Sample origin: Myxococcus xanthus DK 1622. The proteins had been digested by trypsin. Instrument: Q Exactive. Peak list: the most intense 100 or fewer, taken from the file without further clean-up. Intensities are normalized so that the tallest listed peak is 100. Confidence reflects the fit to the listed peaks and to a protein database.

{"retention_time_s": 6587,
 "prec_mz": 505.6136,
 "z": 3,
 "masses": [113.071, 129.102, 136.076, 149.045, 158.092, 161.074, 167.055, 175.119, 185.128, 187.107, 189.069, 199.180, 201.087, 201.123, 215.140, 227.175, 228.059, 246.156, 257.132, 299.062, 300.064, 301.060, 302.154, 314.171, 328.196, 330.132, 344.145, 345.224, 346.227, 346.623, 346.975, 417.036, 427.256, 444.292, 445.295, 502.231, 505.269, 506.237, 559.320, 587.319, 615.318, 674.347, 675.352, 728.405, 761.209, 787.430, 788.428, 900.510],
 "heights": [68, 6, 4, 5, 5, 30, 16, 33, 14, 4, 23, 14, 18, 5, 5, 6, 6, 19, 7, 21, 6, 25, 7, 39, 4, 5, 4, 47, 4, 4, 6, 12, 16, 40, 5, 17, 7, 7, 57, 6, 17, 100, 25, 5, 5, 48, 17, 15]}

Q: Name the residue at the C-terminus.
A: Residue: arginine (R).

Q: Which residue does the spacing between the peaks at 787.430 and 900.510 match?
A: For a gap of 113.080, the match is leucine or isoleucine (L/I), with residue mass 113.084.

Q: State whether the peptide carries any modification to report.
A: No, none.

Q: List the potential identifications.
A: GMIAELLIDDVVAR
How sure: almost certain, 99%

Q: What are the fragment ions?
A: 158.092 (y1-NH3) | 161.074 (a2) | 175.119 (y1) | 185.128 (internal-IA) | 189.069 (b2) | 199.180 (internal-LL-CO) | 201.087 (internal-AE) | 227.175 (internal-LL) | 246.156 (y2) | 302.154 (b3) | 314.171 (internal-IAE) | 328.196 (y3-NH3) | 330.132 (internal-DDV) | 344.145 (internal-IDD) | 345.224 (y3) | 346.227 (y3 13C) | 427.256 (internal-IAEL) | 444.292 (y4) | 445.295 (y4 13C) | 502.231 (b5) | 559.320 (y5) | 587.319 (a6) | 615.318 (b6) | 674.347 (y6) | 675.352 (y6 13C) | 728.405 (b7) | 787.430 (y7) | 788.428 (y7 13C) | 900.510 (y8)

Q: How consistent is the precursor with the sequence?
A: theoretical_mz=505.6131; error=+1.0 ppm.

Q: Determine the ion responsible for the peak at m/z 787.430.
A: The ion at m/z 787.430 is y7, corresponding to the last 7 residues (IDDVVAR), charge 1+.